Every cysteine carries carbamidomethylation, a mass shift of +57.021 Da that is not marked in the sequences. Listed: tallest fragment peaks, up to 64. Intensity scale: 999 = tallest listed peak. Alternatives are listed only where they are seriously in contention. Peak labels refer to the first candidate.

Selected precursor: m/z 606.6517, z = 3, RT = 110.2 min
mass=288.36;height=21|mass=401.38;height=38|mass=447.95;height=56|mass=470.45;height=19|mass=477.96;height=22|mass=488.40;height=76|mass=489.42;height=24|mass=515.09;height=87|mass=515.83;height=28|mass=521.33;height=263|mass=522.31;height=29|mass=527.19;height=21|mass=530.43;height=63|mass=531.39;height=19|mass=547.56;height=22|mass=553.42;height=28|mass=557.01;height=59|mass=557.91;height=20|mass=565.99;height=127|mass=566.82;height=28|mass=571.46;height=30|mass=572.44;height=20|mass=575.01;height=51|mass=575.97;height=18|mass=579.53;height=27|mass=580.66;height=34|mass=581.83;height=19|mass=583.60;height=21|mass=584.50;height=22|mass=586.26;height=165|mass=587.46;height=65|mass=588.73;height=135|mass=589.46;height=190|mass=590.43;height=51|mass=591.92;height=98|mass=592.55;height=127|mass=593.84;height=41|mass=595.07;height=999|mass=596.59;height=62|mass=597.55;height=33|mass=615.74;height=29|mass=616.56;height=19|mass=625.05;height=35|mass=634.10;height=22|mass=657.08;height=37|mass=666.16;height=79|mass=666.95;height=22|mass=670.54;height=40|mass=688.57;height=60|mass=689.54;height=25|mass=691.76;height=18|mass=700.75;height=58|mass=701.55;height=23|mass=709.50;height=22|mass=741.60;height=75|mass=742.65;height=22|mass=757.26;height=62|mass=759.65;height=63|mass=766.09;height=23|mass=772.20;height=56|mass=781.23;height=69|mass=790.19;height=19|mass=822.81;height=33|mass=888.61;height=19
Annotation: -
Suggested sequence: unknown
Measured neutral mass: 1816.933 Da

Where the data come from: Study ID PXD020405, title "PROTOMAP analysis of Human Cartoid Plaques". In terms of species, the sample is from Homo sapiens. Peptides were produced with trypsin as the protease. Dissociation method: CID. MS2 resolution: low (0.5 m/z tolerance).